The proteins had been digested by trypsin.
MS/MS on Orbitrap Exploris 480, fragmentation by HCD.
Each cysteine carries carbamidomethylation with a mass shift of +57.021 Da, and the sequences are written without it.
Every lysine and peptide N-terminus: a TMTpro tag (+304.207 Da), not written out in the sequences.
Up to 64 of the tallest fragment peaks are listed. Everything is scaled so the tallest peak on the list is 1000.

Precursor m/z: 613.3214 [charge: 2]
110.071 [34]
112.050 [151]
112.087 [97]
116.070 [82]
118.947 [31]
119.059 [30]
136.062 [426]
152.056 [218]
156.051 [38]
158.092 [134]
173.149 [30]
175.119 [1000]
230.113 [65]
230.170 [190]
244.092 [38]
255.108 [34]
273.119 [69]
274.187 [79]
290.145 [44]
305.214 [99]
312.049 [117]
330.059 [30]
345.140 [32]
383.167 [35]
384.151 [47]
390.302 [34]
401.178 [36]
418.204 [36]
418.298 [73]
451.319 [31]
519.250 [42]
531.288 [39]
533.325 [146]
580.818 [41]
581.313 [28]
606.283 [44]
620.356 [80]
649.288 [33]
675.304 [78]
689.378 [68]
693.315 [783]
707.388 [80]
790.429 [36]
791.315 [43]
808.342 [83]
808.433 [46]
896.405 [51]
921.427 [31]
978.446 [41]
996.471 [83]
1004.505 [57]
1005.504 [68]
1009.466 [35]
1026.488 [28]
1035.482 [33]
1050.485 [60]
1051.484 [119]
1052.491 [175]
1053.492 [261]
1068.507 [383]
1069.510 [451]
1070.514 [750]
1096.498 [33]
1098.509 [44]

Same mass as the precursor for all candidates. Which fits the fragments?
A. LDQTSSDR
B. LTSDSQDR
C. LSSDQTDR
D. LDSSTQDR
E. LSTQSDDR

D = LDSSTQDR.

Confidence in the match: 99%
Fragment matches: y1 175.119 | y2 290.145 | y3 418.204 | y4 519.250 | y5 606.283 | y6 693.315 | y7 808.342 | b1 418.298 | b2 533.325 | b3 620.356 | b4 707.388 | b5 808.433 | y1-NH3 158.092 | y2-NH3 273.119 | y3-NH3 401.178 | y6-H2O 675.304 | y7-NH3 791.315 | b4-H2O 689.378 | b5-H2O 790.429 | a1 390.302 | internal TQD 345.140 | imm(R-NH3) 112.087 | tag ion 305.214